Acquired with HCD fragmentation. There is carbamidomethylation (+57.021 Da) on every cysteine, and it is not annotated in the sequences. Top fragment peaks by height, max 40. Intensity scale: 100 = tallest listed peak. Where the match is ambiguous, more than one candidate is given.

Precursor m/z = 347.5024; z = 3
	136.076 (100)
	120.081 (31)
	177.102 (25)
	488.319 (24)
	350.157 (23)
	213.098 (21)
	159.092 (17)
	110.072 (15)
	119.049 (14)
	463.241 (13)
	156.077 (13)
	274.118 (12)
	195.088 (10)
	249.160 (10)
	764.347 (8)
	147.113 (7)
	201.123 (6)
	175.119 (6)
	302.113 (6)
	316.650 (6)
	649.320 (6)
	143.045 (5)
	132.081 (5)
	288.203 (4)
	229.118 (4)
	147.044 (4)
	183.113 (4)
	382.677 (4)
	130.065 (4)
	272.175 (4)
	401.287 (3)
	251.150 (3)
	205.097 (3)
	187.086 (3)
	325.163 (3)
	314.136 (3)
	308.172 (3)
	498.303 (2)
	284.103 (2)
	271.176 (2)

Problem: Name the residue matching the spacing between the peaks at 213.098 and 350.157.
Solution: It works out to 137.059, which fits histidine (H) (residue mass 137.059).

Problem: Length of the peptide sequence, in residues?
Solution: 8 residues.

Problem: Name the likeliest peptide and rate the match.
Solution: YLDWIHGH
Certainty: very high

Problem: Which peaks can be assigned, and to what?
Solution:
- y1, 156.077
- y2, 213.098
- y3, 350.157
- y4, 463.241
- y5, 649.320
- y5^2, 325.163
- y6, 764.347
- y6^2, 382.677
- y2-H2O, 195.088
- a2, 249.160
- internal LD-CO, 201.123
- internal LD, 229.118
- internal IH, 251.150
- internal DW-CO, 274.118
- internal DW, 302.113
- internal IHG, 308.172
- imm H, 110.072
- imm Y, 136.076
- imm W, 159.092

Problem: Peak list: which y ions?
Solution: y1, y2, y3, y4, y5 and y6.

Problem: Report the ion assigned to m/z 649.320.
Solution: m/z 649.320 represents y5, namely the last 5 residues (WIHGH), charge 1+.

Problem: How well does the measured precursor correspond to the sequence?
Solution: The m/z calculates to 347.5031, so the error is -2.1 ppm.

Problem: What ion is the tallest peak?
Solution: The ion observed at m/z 136.076 is imm Y. It represents the immonium ion of tyrosine.